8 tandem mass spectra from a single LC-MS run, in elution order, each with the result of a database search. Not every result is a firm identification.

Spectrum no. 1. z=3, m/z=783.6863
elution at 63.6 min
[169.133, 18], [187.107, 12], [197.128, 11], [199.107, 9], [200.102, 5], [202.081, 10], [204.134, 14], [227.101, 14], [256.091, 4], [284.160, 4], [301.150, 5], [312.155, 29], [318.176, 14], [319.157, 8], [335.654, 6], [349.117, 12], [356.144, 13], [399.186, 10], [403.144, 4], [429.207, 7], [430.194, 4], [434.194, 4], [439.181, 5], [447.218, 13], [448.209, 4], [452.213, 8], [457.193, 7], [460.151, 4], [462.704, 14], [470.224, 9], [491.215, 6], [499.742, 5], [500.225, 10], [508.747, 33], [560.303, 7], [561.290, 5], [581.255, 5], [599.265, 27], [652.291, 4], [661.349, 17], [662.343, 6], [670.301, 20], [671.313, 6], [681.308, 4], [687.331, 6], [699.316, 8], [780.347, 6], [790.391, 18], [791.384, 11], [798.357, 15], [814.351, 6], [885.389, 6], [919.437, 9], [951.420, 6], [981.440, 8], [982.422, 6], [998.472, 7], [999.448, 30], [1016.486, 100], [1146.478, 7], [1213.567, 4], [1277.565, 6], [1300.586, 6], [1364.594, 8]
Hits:
* SVPVDSAEAQ(deam)SGGM(ox)PEETLENGK [0.70]
* SVPVDSAEAQSGGM(ox)PEETLENGK at M+1 [0.20]
Either deamidation, or the instrument picked a heavier isotope.
Annotation for the first candidate: internal VP-CO 169.133 | b2+ 187.107 | internal VP 197.128 | internal PE-CO 199.107 | internal SGG 202.081 | y2+ 204.134 | internal PE 227.101 | b3+ 284.160 | y3-NH3+ 301.150 | internal PVD 312.155 | y3+ 318.176 | internal SGGM(ox) 349.117 | internal PEE 356.144 | internal PVDS 399.186 | internal DSAE 403.144 | y4-H2O+ 429.207 | y4-NH3+ 430.194 | y4+ 447.218 | internal PEET 457.193 | internal PVDSA 470.224 | y9-H2O++ 499.742 | y9++ 508.747 | y5+ 560.303 | internal PVDSAE 599.265 | y6+ 661.349 | internal PEETLE 699.316 | y7+ 790.391 | y8+ 919.437 | y9-H2O+ 998.472 | y9+ 1016.486 | y12-CH4SO+ 1213.567 | y12+ 1277.565 | y13+ 1364.594

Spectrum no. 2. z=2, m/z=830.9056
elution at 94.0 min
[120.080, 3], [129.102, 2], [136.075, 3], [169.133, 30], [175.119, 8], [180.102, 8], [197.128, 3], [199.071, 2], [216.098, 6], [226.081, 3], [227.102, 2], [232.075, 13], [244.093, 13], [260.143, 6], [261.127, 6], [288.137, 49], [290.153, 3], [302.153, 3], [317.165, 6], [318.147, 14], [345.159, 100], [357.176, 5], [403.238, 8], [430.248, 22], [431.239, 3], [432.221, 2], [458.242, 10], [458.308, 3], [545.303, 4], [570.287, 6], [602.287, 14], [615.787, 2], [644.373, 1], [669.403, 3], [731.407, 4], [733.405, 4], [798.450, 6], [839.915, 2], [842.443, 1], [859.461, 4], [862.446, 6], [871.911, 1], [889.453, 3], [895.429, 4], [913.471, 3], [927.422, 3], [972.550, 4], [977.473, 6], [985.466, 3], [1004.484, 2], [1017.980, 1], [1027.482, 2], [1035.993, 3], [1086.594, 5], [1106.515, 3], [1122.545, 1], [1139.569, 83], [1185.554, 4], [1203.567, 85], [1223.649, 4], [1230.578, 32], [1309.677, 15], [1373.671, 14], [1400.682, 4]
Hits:
* (carb)-IMGIPEDEQM(ox)GLLR [0.85]
Formula: C69H117N19O24S2
Backbone bonds with an ion: 9 of 13
Annotation: a1+ 129.102 | y1+ 175.119 | internal PE 227.102 | a2+ 260.143 | b2+ 288.137 | internal MGI 302.153 | a3+ 317.165 | internal M(ox)GL 318.147 | b3+ 345.159 | a4+ 430.248 | b4+ 458.242 | y4+ 458.308 | y10-CH4SO++ 570.287 | y10++ 602.287 | y6-CH4SO+ 669.403 | y6+ 733.405 | y7-CH4SO+ 798.450 | y7+ 862.446 | y8-CH4SO+ 913.471 | y8+ 977.473 | y9+ 1106.515 | y10-CH4SO+ 1139.569 | y10-H2O+ 1185.554 | y10+ 1203.567 | y12-CH4SO+ 1309.677 | y12+ 1373.671

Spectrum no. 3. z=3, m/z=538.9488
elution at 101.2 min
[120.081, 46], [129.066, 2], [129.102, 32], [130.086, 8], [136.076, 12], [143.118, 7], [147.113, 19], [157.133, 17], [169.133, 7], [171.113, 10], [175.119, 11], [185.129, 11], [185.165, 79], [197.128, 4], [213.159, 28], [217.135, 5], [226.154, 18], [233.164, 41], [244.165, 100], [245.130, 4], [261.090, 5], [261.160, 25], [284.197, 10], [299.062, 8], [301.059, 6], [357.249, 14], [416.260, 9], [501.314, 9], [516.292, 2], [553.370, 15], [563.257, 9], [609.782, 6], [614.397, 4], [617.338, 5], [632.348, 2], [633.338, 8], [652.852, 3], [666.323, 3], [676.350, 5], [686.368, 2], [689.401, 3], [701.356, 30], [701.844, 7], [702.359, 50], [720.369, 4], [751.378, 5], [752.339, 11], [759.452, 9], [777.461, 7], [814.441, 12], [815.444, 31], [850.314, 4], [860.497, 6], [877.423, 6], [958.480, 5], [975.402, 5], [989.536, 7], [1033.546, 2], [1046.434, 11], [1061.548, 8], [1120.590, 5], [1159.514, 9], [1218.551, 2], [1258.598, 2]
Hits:
* IVALMETHS(ph)PVLPK [0.95]
Formula: C70H120N17O22PS
Backbone bonds with an ion: 11 of 13
Annotation: y1-H2O+ 129.102 | y1-NH3+ 130.086 | internal VA-CO 143.118 | y1+ 147.113 | internal AL-CO 157.133 | internal PV-CO 169.133 | internal VA 171.113 | internal AL 185.129 | a2+ 185.165 | internal PV 197.128 | b2+ 213.159 | internal LM-CO 217.135 | y2-H2O+ 226.154 | y2+ 244.165 | internal LM 245.130 | internal ME 261.090 | b3+ 284.197 | y3+ 357.249 | y5+ 553.370 | y10++ 609.782 | y11-H3PO4++ 617.338 | y12-H3PO4++ 652.852 | y11++ 666.323 | y12++ 701.844 | y6-H2O+ 702.359 | y6+ 720.369 | y13++ 751.378 | y7-H3PO4+ 759.452 | y8-H3PO4+ 860.497 | y8+ 958.480 | y9-H3PO4+ 989.536 | b10-H3PO4+ 1061.548 | y10-H3PO4+ 1120.590 | b10+ 1159.514 | y10+ 1218.551 | b11+ 1258.598

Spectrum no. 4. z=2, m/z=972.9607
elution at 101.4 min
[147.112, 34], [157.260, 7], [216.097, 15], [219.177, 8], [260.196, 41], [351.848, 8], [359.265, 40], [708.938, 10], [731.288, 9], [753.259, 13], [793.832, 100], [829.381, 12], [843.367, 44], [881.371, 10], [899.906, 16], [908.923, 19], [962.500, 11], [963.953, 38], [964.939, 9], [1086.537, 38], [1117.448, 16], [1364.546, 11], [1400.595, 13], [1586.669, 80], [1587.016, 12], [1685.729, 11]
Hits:
* GASQEEEKGAEYVADVLK with a sodium ion in place of a proton (+21.982 Da); the site is not settled [0.40]
Annotation: y1+ 147.112 | b3+ 216.097 | y2+ 260.196 | y3+ 359.265 | b7+ 753.259 | b15++ 793.832 | b16++ 843.367 | b8+ 881.371 | b17++ 899.906 | y16++ 908.923 | parent-H2O++ 963.953 | b13+ 1400.595 | b15+ 1586.669 | b16+ 1685.729

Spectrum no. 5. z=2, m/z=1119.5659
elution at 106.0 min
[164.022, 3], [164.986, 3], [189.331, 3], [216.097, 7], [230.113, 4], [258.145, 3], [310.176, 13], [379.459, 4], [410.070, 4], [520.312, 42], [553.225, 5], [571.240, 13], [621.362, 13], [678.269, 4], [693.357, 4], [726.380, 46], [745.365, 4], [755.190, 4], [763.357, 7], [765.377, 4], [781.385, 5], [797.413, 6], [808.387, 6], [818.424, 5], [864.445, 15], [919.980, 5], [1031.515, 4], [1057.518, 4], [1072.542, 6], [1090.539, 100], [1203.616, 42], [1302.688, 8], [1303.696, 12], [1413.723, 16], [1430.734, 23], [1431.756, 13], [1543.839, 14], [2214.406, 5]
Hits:
* YSTNTQIQVLPEGGETP(ox)IFK [0.25]
Annotation: internal TN 216.097 | internal TQ 230.113 | y4+ 520.312 | y5+ 621.362 | b6-NH3+ 678.269 | b7+ 808.387 | y8+ 864.445 | y10-H2O+ 1072.542 | y10+ 1090.539 | y11+ 1203.616 | y12+ 1302.688 | b13-H2O+ 1413.723 | y13+ 1430.734 | y14+ 1543.839

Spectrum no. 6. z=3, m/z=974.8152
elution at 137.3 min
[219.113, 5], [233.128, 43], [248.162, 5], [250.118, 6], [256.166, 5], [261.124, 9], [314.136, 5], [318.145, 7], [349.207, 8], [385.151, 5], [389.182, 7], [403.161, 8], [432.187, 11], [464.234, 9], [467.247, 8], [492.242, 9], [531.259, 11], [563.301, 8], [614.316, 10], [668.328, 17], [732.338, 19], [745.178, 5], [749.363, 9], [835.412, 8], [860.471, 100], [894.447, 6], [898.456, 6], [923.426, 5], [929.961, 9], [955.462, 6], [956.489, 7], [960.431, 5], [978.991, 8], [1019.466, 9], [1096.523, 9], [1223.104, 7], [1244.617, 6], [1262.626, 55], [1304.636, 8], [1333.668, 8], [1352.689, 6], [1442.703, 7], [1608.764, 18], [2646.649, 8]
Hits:
* AFPYGNVAFPHLTSSAPSW(diox)PSLVDTTK [0.40]
Annotation: b2+ 219.113 | internal PY-CO 233.128 | y2+ 248.162 | internal PY 261.124 | internal PYG 318.145 | y3+ 349.207 | internal PSW(diox)-H2O 385.151 | internal PSW(diox) 403.161 | internal PYGN 432.187 | y4+ 464.234 | y9-NH3++ 531.259 | y5+ 563.301 | b7-NH3+ 732.338 | b7+ 749.363 | y8+ 860.471 | y17++ 929.961 | y11-H2O+ 1244.617 | y11+ 1262.626 | y12+ 1333.668 | y25++ 1352.689 | y15+ 1608.764

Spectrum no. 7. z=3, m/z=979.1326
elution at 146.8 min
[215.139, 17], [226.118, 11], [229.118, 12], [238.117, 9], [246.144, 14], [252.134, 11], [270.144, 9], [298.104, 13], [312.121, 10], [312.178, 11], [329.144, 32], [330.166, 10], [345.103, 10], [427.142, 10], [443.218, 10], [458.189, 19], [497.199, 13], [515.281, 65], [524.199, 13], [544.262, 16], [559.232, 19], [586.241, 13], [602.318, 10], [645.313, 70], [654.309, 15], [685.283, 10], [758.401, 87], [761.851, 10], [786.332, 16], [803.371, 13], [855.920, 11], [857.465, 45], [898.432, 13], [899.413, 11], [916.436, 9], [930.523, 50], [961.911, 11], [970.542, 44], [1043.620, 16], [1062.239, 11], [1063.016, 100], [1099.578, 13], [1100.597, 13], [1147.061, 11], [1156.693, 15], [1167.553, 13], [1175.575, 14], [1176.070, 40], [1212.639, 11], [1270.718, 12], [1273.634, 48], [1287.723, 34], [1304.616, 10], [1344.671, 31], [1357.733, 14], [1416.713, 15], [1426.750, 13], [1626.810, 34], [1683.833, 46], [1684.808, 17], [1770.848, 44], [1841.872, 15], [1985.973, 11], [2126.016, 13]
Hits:
* AQEADAGPAPWASGPNAAC(pam)ELVLTTMHR [0.75]
Annotation: internal LT 215.139 | internal AGP 226.118 | b3-NH3+ 312.121 | y2+ 312.178 | b3+ 329.144 | y3+ 443.218 | b5-H2O+ 497.199 | y4+ 544.262 | b6+ 586.241 | y5+ 645.313 | y6+ 758.401 | y7+ 857.465 | y8+ 970.542 | y19++ 1063.016 | y9+ 1099.578 | y21++ 1147.061 | y22++ 1175.575 | y10+ 1273.634 | y11+ 1344.671 | y14+ 1626.810 | y15+ 1683.833 | y16+ 1770.848 | y17+ 1841.872

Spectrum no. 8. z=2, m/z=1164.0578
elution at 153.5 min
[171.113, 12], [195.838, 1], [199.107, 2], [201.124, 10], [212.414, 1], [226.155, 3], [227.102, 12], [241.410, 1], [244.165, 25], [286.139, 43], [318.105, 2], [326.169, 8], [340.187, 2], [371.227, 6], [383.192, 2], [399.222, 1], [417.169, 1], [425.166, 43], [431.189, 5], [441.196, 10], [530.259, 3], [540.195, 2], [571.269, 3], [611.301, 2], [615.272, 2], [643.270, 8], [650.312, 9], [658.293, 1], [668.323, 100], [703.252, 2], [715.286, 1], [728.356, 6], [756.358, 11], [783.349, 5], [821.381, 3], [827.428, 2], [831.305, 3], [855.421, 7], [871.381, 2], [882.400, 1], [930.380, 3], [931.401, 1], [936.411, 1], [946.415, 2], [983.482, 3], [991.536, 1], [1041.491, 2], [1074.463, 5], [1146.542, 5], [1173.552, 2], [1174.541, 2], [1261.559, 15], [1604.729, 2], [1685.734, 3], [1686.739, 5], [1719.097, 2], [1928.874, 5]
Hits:
* GLDIPEVDW(ox)IVQYDPPDDPK [0.60]
* GLDIP(ox)EVDWIVQYDPPDDPK [0.15]
These differ only in where the modification sits.
Annotation for the first candidate: b2+ 171.113 | internal PE-CO 199.107 | y2-H2O+ 226.155 | internal PE 227.102 | y2+ 244.165 | b3+ 286.139 | internal DW(ox) 318.105 | internal DIP 326.169 | internal IPE 340.187 | a4+ 371.227 | b4+ 399.222 | internal DPPD 425.166 | internal DW(ox)I 431.189 | internal PEVD 441.196 | internal VDW(ox)I 530.259 | y5+ 571.269 | internal PEVDW(ox) 643.270 | y6-H2O+ 650.312 | y6+ 668.323 | internal PEVDW(ox)I 756.358 | y7+ 783.349 | y8+ 946.415 | b9+ 1041.491 | y9+ 1074.463 | y10+ 1173.552 | y16+ 1928.874

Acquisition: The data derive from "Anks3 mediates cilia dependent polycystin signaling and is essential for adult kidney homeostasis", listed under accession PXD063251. Origin (species): Mus musculus. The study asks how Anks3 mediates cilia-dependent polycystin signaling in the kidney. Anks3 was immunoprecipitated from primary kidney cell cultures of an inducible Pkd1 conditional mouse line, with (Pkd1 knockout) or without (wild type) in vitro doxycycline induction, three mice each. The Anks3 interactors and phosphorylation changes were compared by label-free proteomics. Recorded for this sample: strain: Pkd1 flox/flox; Pax8rtTA; TetOCre; material: primary kidney cell culture; extract: anti-Anks3 immunoprecipitate, 75 kDa gel band. The sample was digested using trypsin. Acquisition was done on Q Exactive Plus.